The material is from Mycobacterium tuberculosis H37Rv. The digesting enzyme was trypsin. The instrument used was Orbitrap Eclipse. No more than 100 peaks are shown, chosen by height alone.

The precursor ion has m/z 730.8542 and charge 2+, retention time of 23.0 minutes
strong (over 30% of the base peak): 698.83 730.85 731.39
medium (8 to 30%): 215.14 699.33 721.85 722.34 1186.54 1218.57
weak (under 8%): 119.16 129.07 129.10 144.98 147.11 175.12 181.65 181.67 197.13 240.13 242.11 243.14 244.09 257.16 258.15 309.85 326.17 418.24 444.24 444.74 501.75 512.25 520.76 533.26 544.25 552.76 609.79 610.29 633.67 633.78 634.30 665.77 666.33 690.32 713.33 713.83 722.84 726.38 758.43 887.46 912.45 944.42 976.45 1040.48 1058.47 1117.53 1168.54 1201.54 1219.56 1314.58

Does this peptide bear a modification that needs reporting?
No, nothing to report.

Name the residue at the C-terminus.
It is lysine (K).

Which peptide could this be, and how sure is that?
{"ELTDDERAQQQK": "secure"}

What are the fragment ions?
147.11 y1; 758.43 y6; 887.46 y7; 444.24 y7(2+); 501.75 y8(2+); 1117.53 y9; 1218.57 y10; 609.79 y10(2+); 666.33 y11(2+); 243.14 b2; 1058.47 b9; 1186.54 b10; 1314.58 b11; 129.10 y1-18; 257.16 y2-18; 258.15 y2-17; 1201.54 y10-17; 326.17 b3-18; 1040.48 b9-18; 1168.54 b10-18; 215.14 a2; 721.85 p-18(2+); 444.74 y7(2+) M+1; 722.34 p-18(2+) M+1; 722.84 p-18(2+) M+2